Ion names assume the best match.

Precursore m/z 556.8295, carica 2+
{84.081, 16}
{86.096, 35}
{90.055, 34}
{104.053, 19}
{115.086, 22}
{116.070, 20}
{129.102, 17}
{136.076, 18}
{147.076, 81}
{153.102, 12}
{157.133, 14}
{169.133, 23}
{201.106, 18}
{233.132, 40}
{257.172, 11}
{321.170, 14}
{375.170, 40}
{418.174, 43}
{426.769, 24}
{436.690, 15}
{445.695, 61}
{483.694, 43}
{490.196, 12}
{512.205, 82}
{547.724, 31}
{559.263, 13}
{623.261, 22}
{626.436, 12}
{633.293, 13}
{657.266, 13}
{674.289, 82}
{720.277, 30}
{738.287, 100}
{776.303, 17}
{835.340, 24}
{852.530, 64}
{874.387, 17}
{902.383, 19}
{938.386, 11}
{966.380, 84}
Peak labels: y5 (626.436), y7 +PE (852.530), y7(2+) (426.769), a2 (233.132), immonium K-NH3 (84.081), immonium L/I (86.096), immonium M (104.053)
Candidates:
* M(+15.99)LPEKLRPL (90%)
Modifications: oxidation on M1; Formula: C50H89N13O13S; Precursor error: +1.9 ppm; Bonds covered: 2 of 8; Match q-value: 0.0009; Source protein: Mitochondrial pyruvate carrier 2 (MPC2, O95563); Residues: 23-31; Organism: Homo sapiens; Stretches of unproven order: M1-L2, P3-E4, K5-L9

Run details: Sample from Homo sapiens. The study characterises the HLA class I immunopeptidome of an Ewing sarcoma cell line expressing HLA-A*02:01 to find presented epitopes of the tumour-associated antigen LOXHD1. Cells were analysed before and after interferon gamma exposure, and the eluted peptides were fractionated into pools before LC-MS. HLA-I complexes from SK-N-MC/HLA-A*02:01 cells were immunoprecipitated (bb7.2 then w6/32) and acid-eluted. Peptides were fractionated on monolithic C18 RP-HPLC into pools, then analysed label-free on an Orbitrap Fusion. Sample conditions: run type: fraction series; strain: SK-N-MC expressing HLA-A*02:01; material: cells; health: Ewing sarcoma; treatment: interferon gamma; dose: 100 IU/mL; time: 24 h; extract: HLA class I peptides (bb7.2 immunoprecipitation); fraction: 10. The workflow contained no protease digestion step. Spectra were recorded on Orbitrap Fusion using HCD fragmentation.